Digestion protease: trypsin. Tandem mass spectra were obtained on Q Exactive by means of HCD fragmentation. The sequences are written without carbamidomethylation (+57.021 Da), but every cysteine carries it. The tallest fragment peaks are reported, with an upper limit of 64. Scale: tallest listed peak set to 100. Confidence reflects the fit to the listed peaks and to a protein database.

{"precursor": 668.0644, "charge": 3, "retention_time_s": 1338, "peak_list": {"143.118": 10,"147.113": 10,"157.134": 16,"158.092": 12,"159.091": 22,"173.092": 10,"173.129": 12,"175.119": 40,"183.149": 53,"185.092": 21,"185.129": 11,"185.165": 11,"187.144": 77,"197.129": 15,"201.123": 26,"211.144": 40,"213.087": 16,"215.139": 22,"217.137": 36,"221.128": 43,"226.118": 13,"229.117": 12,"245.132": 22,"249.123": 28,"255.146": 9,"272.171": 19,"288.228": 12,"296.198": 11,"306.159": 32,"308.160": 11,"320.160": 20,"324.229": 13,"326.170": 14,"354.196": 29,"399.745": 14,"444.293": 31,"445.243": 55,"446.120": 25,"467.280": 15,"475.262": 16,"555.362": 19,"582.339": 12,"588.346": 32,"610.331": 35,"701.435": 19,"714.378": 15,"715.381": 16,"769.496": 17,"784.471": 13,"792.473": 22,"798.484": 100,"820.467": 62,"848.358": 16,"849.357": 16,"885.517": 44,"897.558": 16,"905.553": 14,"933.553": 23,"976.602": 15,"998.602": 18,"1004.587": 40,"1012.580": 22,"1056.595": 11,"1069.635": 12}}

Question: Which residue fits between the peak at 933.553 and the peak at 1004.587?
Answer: gap=71.034; residue=alanine (A); residue mass=71.037

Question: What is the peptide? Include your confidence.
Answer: ERPQVPIIALSPIIQTAR
Confidence: 0.99

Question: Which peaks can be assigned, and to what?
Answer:
798.48	y7
820.47	b7
885.52	y8
175.12	y1
1004.59	b9
610.33	b5
588.35	y5
354.20	b6^2
933.55	b8
792.47	a7
701.44	y6
998.60	y9
475.26	y4
467.28	b8^2
905.55	a8
399.75	y7^2
324.23	int PII
582.34	a5
158.09	y1-17
1069.64	y10

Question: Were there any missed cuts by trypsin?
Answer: None present.

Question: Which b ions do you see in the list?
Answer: b5, b6, b7, b8 and b9.